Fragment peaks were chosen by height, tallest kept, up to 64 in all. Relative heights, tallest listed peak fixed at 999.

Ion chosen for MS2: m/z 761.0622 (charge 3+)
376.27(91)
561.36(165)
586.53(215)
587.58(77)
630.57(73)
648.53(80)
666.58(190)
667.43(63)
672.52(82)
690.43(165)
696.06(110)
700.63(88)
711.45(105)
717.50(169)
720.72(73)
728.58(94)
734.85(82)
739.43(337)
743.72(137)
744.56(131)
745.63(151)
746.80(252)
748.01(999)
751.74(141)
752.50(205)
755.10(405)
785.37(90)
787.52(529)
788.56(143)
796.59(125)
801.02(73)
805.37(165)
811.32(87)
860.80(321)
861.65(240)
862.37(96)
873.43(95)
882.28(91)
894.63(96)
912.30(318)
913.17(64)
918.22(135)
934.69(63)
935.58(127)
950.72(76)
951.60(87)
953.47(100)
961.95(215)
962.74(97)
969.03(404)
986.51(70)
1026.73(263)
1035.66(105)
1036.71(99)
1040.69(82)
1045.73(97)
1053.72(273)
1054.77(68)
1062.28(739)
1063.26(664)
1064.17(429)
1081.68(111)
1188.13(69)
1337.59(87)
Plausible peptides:
1. (tmt)-DLTLDQAYSYAVENAK(tmt) + a sodium ion in place of a proton (+21.982 Da) (site open) (probable, 90%)
Protein match: Tryptophan--tRNA ligase, cytoplasmic (WARS1, P23381)
Protein's organism: Homo sapiens
Neutral mass: 2280.165 Da
Explained peaks:
| m/z | ion |
|---|---|
| 376.27 | y1 |
| 561.36 | y3 |
| 648.53 | y9^2 |
| 672.52 | b4 |
| 700.63 | b10^2 |
| 748.01 | y11^2 |
| 755.10 | precursor-18^3 |
| 785.37 | b12^2 |
| 787.52 | b5 |
| 788.56 | b5 iso1 |
| 805.37 | y12^2 |
| 811.32 | y5 |
| 860.80 | b13^2 |
| 862.37 | y13^2 |
| 882.28 | y6 |
| 912.30 | y14^2 |
| 918.22 | b14^2 |
| 953.47 | b15^2 |
| 969.03 | y15^2 |
| 986.51 | b7 |
| 1045.73 | y7 |

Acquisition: Species: Homo sapiens. Enzyme used for proteolysis: trypsin. The peptide ions were fragmented by CID; the mass spectrometer was Orbitrap Fusion Lumos. Fragments were measured at unit resolution, so match them within 0.5 m/z.